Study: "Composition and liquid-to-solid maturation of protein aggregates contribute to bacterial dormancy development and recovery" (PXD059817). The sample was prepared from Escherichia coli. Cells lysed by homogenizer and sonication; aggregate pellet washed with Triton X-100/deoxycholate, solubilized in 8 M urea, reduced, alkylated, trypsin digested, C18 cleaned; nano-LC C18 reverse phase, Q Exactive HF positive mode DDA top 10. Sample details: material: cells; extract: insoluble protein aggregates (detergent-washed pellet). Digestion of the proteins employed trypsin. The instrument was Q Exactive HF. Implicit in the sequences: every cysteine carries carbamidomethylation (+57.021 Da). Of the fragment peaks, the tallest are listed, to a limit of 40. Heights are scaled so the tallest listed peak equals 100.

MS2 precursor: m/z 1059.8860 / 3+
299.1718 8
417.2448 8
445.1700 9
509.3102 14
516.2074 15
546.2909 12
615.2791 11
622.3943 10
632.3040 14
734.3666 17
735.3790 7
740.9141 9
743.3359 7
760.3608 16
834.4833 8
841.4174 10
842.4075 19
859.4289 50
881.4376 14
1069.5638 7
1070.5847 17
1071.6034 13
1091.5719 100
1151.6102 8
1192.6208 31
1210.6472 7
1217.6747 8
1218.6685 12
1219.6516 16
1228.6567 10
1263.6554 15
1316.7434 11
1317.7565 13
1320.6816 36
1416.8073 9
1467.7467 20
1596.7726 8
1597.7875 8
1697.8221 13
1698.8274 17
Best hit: QFADAVQVPILANITEFGATPLFTTDELR, almost certain, 99%
PTMs: none
Formula: C145H225N35O45
Theoretical neutral mass: 3176.6394 Da
Backbone bonds with an ion: 14 of 28
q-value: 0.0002
Neutral mass: 3176.636 Da
Order taken from the database: Q1-V6, P9-I10, L11-I14, P21-L22, T24-D26, E27-R29
Fragment matches: 299.17 = int. AVQ; 417.24 = y3; 445.17 = b4-NH3; 509.31 = int. PILAN; 516.21 = b5-NH3; 546.29 = y9 2+; 615.28 = b6-NH3; 622.39 = int. PILANI; 632.30 = b6; 734.37 = y6; 743.34 = b7-NH3; 760.36 = b7; 841.42 = b8-H2O; 842.41 = b8-NH3; 859.43 = b8; 881.44 = y7; 1069.56 = b10; 1091.57 = y9; 1151.61 = y21-NH3 2+; 1192.62 = y10; 1263.66 = y11; 1320.68 = y12; 1467.75 = y13; 1596.77 = y14; 1597.79 = y14 isotope; 1697.82 = y15; 1698.83 = y15 isotope